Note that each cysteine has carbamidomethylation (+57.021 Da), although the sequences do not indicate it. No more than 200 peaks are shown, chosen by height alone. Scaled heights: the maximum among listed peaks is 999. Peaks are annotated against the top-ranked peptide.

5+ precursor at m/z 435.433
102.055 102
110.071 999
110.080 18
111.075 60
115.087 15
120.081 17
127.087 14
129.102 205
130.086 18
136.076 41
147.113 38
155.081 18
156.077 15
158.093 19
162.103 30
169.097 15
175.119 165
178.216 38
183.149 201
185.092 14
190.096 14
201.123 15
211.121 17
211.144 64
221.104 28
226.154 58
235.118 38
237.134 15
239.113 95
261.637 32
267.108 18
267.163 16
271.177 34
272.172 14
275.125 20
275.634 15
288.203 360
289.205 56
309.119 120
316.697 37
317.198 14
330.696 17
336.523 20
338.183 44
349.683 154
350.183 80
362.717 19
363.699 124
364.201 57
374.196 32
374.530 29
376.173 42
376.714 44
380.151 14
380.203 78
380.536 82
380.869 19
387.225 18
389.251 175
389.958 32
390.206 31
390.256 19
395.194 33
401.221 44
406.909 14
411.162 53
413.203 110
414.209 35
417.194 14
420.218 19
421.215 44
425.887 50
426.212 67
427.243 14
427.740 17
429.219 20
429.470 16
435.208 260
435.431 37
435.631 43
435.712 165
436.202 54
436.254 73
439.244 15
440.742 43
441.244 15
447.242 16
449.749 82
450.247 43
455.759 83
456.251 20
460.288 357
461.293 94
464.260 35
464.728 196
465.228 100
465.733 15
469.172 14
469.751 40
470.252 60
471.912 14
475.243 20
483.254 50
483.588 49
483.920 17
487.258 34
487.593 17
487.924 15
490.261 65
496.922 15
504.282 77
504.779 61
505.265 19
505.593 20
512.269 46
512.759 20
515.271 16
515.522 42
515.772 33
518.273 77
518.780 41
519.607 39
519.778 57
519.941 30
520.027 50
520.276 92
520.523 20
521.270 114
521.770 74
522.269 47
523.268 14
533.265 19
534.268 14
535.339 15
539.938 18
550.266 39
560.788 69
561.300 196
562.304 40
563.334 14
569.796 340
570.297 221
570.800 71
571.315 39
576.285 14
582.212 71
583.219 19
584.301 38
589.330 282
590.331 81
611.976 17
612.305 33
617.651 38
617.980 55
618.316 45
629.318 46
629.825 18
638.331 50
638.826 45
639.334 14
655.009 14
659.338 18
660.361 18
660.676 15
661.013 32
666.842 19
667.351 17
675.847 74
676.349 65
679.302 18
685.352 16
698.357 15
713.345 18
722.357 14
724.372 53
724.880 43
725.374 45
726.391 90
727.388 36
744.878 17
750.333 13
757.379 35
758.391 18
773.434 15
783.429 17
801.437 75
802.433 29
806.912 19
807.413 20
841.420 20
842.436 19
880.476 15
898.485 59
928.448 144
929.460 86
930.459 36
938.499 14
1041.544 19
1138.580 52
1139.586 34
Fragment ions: Imm-E at 102.055; Imm-H at 110.071; Imm-H 13C at 111.075; y1-NH3 at 158.093; y1 at 175.119; PI-CO internal at 183.149; VT internal at 201.123; TH-CO internal at 211.121; PI internal at 211.144; TH-H2O internal at 221.104; PK internal at 226.154; HP internal at 235.118; HV internal at 237.134; TH internal at 239.113; HE internal at 267.108; y2-NH3 at 271.177; HH internal at 275.125; y2 at 288.203; y2 13C at 289.205; b6++ at 330.696; THV internal at 338.183; y6++ at 363.699; y6++ 13C at 364.201; THH internal at 376.173; y10+++ at 380.203; y10+++ 13C at 380.536; y10+++ 13C2 at 380.869; y3 at 389.251; y3 13C at 390.256; PISD internal at 413.203; PISD internal 13C at 414.209; y7++ at 421.215; y11+++ at 425.887; p^5 at 435.431; p^5 13C at 435.631; b8-H2O++ at 440.742; b8-H2O++ 13C at 441.244; b8++ at 449.749; b8++ 13C at 450.247; y4 at 460.288; y4 13C at 461.293; PKTH internal at 464.260; y8++ at 464.728; y8++ 13C at 465.228; y8++ 13C2 at 465.733; SDHE internal at 469.172; HVTH internal at 475.243; b13+++ at 483.254; b13+++ 13C at 483.588; b13+++ 13C2 at 483.920; y9-H2O++ at 512.269; y9-NH3++ at 512.759; b9++ at 518.273; b9++ 13C at 518.780; y9++ at 521.270; y9++ 13C at 521.770; y9++ 13C2 at 522.269; PISDH internal at 550.266; y10-H2O++ at 560.788; PKTHV internal at 563.334; y10++ at 569.796; y10++ 13C at 570.297; y10++ 13C2 at 570.800; y5-H2O at 571.315; y5 at 589.330; y5 13C at 590.331; y16+++ at 617.651; y16+++ 13C at 617.980; y16+++ 13C2 at 618.316; b17+++ at 629.318; y11++ at 638.331; y11++ 13C at 638.826; y11++ 13C2 at 639.334; PISDHE internal at 679.302; b13++ at 724.372; b13++ 13C at 724.880; b13++ 13C2 at 725.374; y6 at 726.391; y6 13C at 727.388; y13++ at 757.379; y14++ at 806.912; y14++ 13C at 807.413; y7 at 841.420; y7 13C at 842.436; b8-H2O at 880.476; b8 at 898.485; y8 at 928.448; y8 13C at 929.460; y8 13C2 at 930.459; y9 at 1041.544; y10 at 1138.580; y10 13C at 1139.586
Assignment: PPKTHVTHHPISDHEATLR
Certainty: 50%
Other contenders: PPKTHVTHHPLSDHEATLR [50%]
Leucine and isoleucine cannot be told apart here.

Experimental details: Sample details: run type: standard; material: synthetic tryptic peptide pool. Instrument: Orbitrap Fusion ETD; fragmentation: HCD. These are synthetic peptides, not a digest.